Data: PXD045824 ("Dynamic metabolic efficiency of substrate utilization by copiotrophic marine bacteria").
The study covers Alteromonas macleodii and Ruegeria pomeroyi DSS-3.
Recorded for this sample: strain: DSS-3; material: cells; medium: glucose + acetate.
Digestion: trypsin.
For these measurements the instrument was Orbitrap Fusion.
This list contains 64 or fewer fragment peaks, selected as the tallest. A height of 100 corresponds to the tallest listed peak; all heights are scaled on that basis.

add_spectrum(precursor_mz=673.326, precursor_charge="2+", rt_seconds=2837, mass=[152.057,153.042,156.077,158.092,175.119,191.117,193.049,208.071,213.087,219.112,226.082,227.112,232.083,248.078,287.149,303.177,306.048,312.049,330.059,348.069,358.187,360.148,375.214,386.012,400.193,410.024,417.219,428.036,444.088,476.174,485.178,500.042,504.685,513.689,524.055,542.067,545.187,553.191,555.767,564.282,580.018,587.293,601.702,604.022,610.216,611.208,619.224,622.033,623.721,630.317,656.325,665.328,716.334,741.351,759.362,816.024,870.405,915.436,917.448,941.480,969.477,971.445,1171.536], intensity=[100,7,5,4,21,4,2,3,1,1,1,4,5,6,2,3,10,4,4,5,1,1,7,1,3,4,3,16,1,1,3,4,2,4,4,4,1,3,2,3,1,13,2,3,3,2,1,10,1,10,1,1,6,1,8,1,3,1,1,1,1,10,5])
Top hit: AFRPDEPGVSDR, probability 99%
Elemental formula: C57H88N18O20
Intensity explained: 29%
Backbone bonds with an ion: 7 of 11
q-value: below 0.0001
Precursor neutral mass: 1344.637 Da
Residues the ladder does not order: A1-F2, P4-D5, P7-G8, S10-D11
Peak labels:
m/z 158.092: y(1)-17
m/z 175.119: y(1)
m/z 191.117: a(2)
m/z 219.112: b(2)
m/z 358.187: b(3)-17
m/z 360.148: y(3)-17
m/z 375.214: b(3)
m/z 555.767: y(10)-17(2+)
m/z 587.293: b(5)
m/z 630.317: y(6)
m/z 716.334: b(6)
m/z 741.351: y(7)-18
m/z 759.362: y(7)
m/z 870.405: b(8)
m/z 941.480: a(9)
m/z 969.477: b(9)
m/z 971.445: y(9)
m/z 1171.536: b(11)